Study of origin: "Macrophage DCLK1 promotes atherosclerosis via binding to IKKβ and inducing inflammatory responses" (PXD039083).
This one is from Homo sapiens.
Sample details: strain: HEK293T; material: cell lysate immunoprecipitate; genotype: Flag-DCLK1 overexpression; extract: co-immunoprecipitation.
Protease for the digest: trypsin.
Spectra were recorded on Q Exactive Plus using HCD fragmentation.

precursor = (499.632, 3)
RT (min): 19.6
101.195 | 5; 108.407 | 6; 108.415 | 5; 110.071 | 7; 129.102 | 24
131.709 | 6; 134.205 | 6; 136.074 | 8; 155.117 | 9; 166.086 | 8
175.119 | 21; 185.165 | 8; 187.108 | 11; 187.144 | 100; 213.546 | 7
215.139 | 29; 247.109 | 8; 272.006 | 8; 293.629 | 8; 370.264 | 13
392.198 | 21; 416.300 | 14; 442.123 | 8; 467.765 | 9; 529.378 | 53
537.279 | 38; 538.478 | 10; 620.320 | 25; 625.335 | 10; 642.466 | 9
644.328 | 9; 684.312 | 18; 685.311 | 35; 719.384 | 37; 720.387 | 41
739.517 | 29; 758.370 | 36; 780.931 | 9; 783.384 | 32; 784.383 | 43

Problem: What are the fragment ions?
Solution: {"y1": 175.12, "y3": 416.30, "y4": 529.38, "y5": 642.47, "y6": 739.52, "y6^2+": 370.26, "b6": 644.33, "b7": 758.37}

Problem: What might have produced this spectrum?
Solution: KIEDASNPLLLKR (near certain, 99%)

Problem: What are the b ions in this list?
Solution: b6 and b7.